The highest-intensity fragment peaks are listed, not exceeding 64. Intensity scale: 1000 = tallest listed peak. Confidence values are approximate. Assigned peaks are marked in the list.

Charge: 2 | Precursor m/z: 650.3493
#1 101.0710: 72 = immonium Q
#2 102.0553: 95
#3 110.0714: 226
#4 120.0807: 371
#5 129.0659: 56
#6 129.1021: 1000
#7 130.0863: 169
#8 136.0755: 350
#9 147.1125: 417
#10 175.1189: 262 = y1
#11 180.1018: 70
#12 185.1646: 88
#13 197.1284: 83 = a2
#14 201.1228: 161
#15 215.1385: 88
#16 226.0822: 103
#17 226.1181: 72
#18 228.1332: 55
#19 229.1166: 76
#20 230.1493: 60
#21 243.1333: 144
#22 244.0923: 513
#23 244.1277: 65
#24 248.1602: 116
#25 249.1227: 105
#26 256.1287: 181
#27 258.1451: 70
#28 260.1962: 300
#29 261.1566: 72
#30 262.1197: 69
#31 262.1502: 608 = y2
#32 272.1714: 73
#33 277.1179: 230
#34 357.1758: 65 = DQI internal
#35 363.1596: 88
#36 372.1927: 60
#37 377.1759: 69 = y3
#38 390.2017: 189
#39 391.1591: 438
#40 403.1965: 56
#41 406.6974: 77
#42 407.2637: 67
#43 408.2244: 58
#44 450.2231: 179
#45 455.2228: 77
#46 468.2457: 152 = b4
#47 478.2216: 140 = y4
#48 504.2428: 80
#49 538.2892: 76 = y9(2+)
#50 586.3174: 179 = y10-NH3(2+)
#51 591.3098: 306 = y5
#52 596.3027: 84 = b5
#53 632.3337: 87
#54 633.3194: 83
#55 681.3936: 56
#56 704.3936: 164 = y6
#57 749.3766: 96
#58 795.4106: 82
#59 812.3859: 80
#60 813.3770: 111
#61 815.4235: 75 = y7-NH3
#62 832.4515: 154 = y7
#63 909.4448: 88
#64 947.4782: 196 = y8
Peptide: [-17.0265]-QIKDQILTDSR (99%)
PTMs: cyclisation to pyroglutamate on the N-terminus; Calculated monoisotopic mass: 1298.6830 Da; Precursor mass error: +0.8 ppm; Share of listed intensity explained: 27%; Backbone bonds with an ion: 9 of 10; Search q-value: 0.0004; Precursor neutral mass: 1298.684 Da; Order taken from the database: Q1-I2

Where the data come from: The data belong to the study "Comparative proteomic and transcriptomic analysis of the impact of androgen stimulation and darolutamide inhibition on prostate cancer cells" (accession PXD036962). Sample organism: Homo sapiens. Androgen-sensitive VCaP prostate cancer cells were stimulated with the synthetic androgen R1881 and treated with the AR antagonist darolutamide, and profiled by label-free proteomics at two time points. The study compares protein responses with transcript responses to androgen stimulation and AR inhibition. The sample: strain: VCaP; material: prostate cancer cell line. Enzyme used for proteolysis: trypsin. MS instrument: Q Exactive Plus | fragmentation: HCD.